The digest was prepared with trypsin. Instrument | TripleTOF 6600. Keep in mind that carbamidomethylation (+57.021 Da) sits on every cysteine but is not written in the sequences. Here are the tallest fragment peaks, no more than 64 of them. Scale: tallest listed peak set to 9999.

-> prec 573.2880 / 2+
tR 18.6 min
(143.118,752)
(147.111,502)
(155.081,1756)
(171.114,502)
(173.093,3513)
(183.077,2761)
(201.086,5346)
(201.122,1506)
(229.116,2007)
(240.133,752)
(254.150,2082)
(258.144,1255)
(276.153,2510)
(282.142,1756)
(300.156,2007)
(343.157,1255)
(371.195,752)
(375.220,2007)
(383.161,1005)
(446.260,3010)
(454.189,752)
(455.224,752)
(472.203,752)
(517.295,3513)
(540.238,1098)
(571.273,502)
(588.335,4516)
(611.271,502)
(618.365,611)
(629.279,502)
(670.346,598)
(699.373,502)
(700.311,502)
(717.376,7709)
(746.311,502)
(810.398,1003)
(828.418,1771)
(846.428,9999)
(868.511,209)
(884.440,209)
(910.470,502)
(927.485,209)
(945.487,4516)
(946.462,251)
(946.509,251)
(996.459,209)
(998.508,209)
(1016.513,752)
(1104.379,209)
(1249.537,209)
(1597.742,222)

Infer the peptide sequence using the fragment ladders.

Given a precursor m/z of 573.2880 and a charge of 2+, the neutral mass equals 1144.561 Da.

y-ion ladder, read starting at the C-terminus, from H2O plus a proton (19.018):
y1 147.111: +128.093 = K
y2 276.153: +129.042 = E
y3 375.220: +99.067 = V
y4 446.260: +71.040 = A
y5 517.295: +71.035 = A
y6 588.335: +71.040 = A
y7 717.376: +129.041 = E
y8 846.428: +129.052 = E
y9 945.487: +99.059 = V
y10 1016.513: +71.026 = A
Final y -> MH+: 129.06 = E

b ladder (N-terminus first), start = proton (1.007):
b2 201.086: +200.079 = tentatively A + E, order unknown
b3 300.156: +99.070 = V
b? 629.279: +329.123 = a gap, not read here
b? 700.311: +71.032 = A

The spectrum is assigned to EAVEEAAAVEK, calculated mass 1144.561 Da.

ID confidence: high, 99%
What each peak is: int AV-CO (143.118) | y1 (147.111) | int AV (171.114) | a2 (173.093) | b2-H2O (183.077) | b2 (201.086) | int VE-CO (201.122) | int VE (229.116) | y2-H2O (258.144) | y2 (276.153) | b3-H2O (282.142) | b3 (300.156) | y3 (375.220) | y4 (446.260) | y5 (517.295) | b5-H2O (540.238) | y6 (588.335) | b6-H2O (611.271) | b6 (629.279) | y7-H2O (699.373) | b7 (700.311) | y7 (717.376) | y8-H2O (828.418) | y8 (846.428) | y9-H2O (927.485) | y9 (945.487) | y10-H2O (998.508) | y10 (1016.513)